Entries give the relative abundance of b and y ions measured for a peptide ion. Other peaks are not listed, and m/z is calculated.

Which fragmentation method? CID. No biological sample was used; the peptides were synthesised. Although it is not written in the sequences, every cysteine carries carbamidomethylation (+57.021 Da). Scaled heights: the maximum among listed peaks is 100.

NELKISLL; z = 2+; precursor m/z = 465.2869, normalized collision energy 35
132.102 1 y1
243.140 2 b4++
244.093 42 b2
245.186 9 y2
287.202 1 y5++
299.682 1 b5++
332.218 2 y3
343.198 1 b6++
357.177 20 b3
399.740 11 b7++
408.265 4 y7++
445.302 9 y4
485.272 3 b4
573.397 27 y5
598.356 4 b5
685.388 6 b6
686.481 100 y6
798.472 29 b7
815.524 1 y7

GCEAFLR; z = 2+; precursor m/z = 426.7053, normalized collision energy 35
175.119 8 y1
218.059 43 b2
288.203 14 y2
347.102 23 b3
418.139 42 b4
435.271 25 y3
506.309 49 y4
565.208 7 b5
635.351 100 y5
678.292 10 b6
795.382 1 y6

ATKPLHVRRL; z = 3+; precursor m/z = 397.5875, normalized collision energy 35
132.102 1 y1
173.092 3 b2
256.166 1 b5++
272.190 1 y4++
288.203 1 y2
301.187 1 b3
324.695 1 b6++
340.719 15 y5++
374.229 16 b7++
444.304 1 y3
445.788 100 y7++
452.280 1 b8++
509.835 39 y8++
530.330 1 b9++
543.373 1 y4
560.359 9 y9++
648.383 1 b6
680.431 1 y5
747.451 1 b7
890.568 1 y7
903.552 1 b8

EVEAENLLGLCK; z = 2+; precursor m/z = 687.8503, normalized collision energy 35
229.118 5 b2
307.143 37 y2
352.212 1 y6++
358.161 5 b3
409.234 2 y7++
420.228 11 y3
429.198 11 b4
477.249 100 y4
509.273 4 y9++
558.241 15 b5
573.795 28 y10++
590.333 37 y5
623.329 7 y11++
672.284 21 b6
703.417 15 y6
785.368 6 b7
817.460 21 y7
898.452 28 b8
946.503 20 y8
955.473 7 b9
1017.540 22 y9
1068.557 19 b10
1146.582 14 y10
1228.588 17 b11
1245.651 3 y11

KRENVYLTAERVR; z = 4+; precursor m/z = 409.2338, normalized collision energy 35
143.105 1 b2++
175.119 3 y1
176.768 1 b4+++
187.115 1 y4+++
207.627 1 b3++
215.648 5 y3++
244.477 1 y6+++
264.648 2 b4++
274.187 2 y2
280.169 1 y4++
282.171 3 y7+++
285.203 1 b2
314.182 5 b5++
315.688 5 y5++
335.522 1 b8+++
336.526 11 y8+++
359.201 1 b9+++
366.212 53 y6++
369.549 2 y9+++
395.714 5 b6++
414.246 5 b3
422.754 100 y7++
430.288 2 y3
450.577 1 y11+++
452.256 4 b7++
454.249 2 b11+++
487.272 3 b12+++
502.611 18 y12+++
502.780 18 b8++
504.285 100 y8++
528.289 2 b4
538.298 1 b9++
553.819 7 y9++
559.331 1 y4
602.820 1 b10++
627.357 2 b5
630.368 1 y5
675.362 1 y11++
680.870 1 b11++
730.404 1 b12++
731.416 1 y6
790.421 1 b6
844.500 1 y7
903.505 1 b7
1075.589 1 b9

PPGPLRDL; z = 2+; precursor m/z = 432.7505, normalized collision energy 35
132.102 1 y1
195.113 2 b2
247.129 1 y2
252.134 1 b3
258.661 1 y4++
307.187 5 y5++
309.690 2 b6++
335.698 3 y6++
349.187 1 b4
367.203 13 b7++
384.224 100 y7++
403.230 2 y3
462.271 1 b5
516.314 2 y4
613.367 7 y5
618.372 1 b6
670.388 16 y6
733.399 1 b7
767.441 24 y7

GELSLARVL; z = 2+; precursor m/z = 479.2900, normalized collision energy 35
229.658 1 y4++
231.170 1 y2
329.716 1 y6++
386.258 34 y7++
387.187 56 b4
387.271 56 y3
450.779 1 y8++
458.309 100 y4
500.271 36 b5
571.309 48 b6
571.393 48 y5
658.425 65 y6
727.410 29 b7
771.509 22 y7
826.478 37 b8
900.551 1 y8

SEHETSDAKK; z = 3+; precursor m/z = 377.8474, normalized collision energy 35
138.108 1 y2++
147.113 6 y1
173.626 43 y3++
217.082 24 b2
231.140 4 y4++
242.095 5 b4++
274.656 13 y5++
275.208 13 y2
325.179 15 y6++
336.135 29 b6++
346.245 39 y3
354.141 22 b3
389.701 5 y7++
429.167 5 b8++
458.230 100 y8++
461.272 37 y4
483.183 16 b4
522.751 14 y9++
548.304 5 y5
584.231 8 b5
649.352 3 y6
671.263 2 b6
778.394 2 y7
786.290 20 b7
857.327 5 b8

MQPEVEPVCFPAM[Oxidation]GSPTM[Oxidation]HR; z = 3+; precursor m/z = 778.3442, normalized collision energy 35
230.110 1 y3++
260.106 5 b2
312.178 1 y2
329.160 1 y5++
357.159 1 b3
401.187 1 y7++
459.213 1 y3
474.705 1 y8++
486.202 1 b4
510.223 1 y9++
558.750 1 y10++
560.261 1 y4
585.270 1 b5
632.284 1 y11++
657.314 1 y5
712.299 1 y12++
714.313 3 b6
744.346 1 y6
801.367 1 y7
810.360 5 y14++
811.365 1 b7
874.881 3 y15++
910.434 1 b8
924.416 3 y16++
948.403 1 y8
988.937 1 y17++
1019.440 1 y9
1037.463 100 y18++
1070.464 1 b9
1101.492 1 y19++
1116.492 1 y10
1217.533 1 b10
1263.561 1 y11
1385.623 1 b12
1423.592 1 y12
1532.658 1 b13
1619.713 1 y14

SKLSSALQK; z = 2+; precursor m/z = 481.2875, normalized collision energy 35
147.113 3 y1
216.134 28 b2
230.150 1 y4++
252.145 1 b5++
275.171 3 y2
317.182 1 y6++
329.218 17 b3
344.205 1 b7++
388.255 8 y3
408.235 2 b8++
416.250 6 b4
437.771 9 y8++
459.293 14 y4
503.282 2 b5
546.325 10 y5
574.320 3 b6
633.357 54 y6
687.404 5 b7
746.441 100 y7
815.462 10 b8

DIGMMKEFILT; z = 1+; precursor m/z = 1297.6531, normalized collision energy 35
417.180 1 b4
493.302 1 y4
548.221 4 b5
622.345 1 y5
676.316 7 b6
750.440 3 y6
805.358 16 b7
881.480 2 y7
952.427 24 b8
1012.521 1 y8
1065.511 73 b9
1069.542 4 y9
1178.595 100 b10
1182.626 12 y10

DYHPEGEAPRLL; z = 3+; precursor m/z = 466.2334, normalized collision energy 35
132.102 1 y1
201.147 7 y3++
245.186 3 y2
249.674 28 y4++
257.108 1 b4++
279.098 5 b2
285.192 14 y5++
321.630 2 b5++
349.713 1 y6++
350.140 4 b6++
378.224 5 y7++
401.287 39 y3
414.662 24 b7++
416.156 11 b3
442.745 8 y8++
450.180 100 b8++
491.272 4 y9++
498.340 79 y4
498.707 79 b9++
513.209 1 b4
559.801 5 y10++
569.377 17 y5
576.757 6 b10++
633.299 34 b11++
641.333 1 y11++
642.252 6 b5
698.420 1 y6
699.273 3 b6
755.441 1 y7
828.316 14 b7
884.484 1 y8
899.353 5 b8
981.536 1 y9

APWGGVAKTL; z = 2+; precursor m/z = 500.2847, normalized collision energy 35
169.097 14 b2
233.150 35 y2
266.179 1 y5++
323.200 1 y7++
355.176 24 b3
361.245 14 y3
384.214 7 b8++
412.198 28 b4
416.240 60 y8++
432.282 24 y4
434.737 57 b9++
464.766 100 y9++
469.219 25 b5
531.350 9 y5
568.288 18 b6
588.372 29 y6
639.325 19 b7
645.393 64 y7
767.420 55 b8
831.472 44 y8
868.468 23 b9
928.525 1 y9